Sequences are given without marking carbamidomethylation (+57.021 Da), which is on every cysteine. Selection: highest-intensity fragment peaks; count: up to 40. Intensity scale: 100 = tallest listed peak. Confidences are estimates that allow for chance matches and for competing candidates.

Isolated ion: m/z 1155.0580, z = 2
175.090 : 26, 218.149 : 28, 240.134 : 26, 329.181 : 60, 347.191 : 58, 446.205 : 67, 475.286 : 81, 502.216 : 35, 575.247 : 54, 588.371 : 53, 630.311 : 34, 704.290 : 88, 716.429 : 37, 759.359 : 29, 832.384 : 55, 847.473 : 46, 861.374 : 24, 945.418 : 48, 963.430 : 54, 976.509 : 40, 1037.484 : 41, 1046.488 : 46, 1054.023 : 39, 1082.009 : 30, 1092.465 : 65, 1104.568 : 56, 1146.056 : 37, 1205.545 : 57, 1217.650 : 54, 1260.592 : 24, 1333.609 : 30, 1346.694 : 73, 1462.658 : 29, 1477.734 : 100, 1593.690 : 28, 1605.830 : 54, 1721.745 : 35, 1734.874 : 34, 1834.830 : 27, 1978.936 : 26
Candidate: AMKDEEKMELQEMQLKEAK (50%); else AMKDEEKMEIQEMQLKEAK (50%)
The sequence fits with Ile and with Leu.
Observed mass: 2308.101 Da
Peak identities under the best match:
a2 175.090
y2 218.149
y3-H2O 329.181
y3 347.191
b4 446.205
y4 475.286
KDEE internal 502.216
b5 575.247
y5 588.371
b6 704.290
y6 716.429
b7 832.384
y7 847.473
b14^2 861.374
b8-H2O 945.418
b8 963.430
y8 976.509
b17-H2O^2 1037.484
b17^2 1046.488
y17^2 1054.023
b18^2 1082.009
b9 1092.465
y9 1104.568
prec-H2O^2 1146.056
b10 1205.545
y10 1217.650
b11 1333.609
y11 1346.694
b12 1462.658
y12 1477.734
b13 1593.690
y13 1605.830
b14 1721.745
y14 1734.874
b15 1834.830
y16 1978.936

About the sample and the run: The biological material was derived from Homo sapiens. For digestion, trypsin was used. Fragmentation used: HCD.